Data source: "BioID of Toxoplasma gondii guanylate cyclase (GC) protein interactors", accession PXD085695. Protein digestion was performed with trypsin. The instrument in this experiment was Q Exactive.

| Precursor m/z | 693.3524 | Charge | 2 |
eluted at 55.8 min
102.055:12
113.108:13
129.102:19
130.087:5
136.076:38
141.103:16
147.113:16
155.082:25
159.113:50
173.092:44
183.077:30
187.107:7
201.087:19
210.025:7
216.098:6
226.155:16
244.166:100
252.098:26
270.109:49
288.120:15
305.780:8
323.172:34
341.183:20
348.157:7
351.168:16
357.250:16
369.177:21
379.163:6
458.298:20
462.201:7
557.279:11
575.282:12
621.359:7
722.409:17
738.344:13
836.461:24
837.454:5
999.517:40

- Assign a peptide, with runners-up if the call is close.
  EASVYNTYTLPK
Conf.: confident

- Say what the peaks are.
  102.055 = a1; 129.102 = y1-H2O; 130.087 = y1-NH3; 136.076 = imm(Y); 147.113 = y1; 159.113 = int SV-CO; 173.092 = a2; 183.077 = b2-H2O; 187.107 = int SV; 201.087 = b2; 216.098 = int NT; 226.155 = y2-H2O; 244.166 = y2; 270.109 = b3-H2O; 288.120 = b3; 357.250 = y3; 369.177 = b4-H2O; 379.163 = int YNT; 458.298 = y4; 621.359 = y5; 722.409 = y6; 836.461 = y7; 999.517 = y8

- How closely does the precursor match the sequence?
  Calculated m/z 693.3510 implies an error of +2.0 ppm.

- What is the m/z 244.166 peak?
  The peak at m/z 244.166 belongs to y2, i.e. the last 2 residues (PK), charge 1+.

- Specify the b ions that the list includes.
  b2 and b3.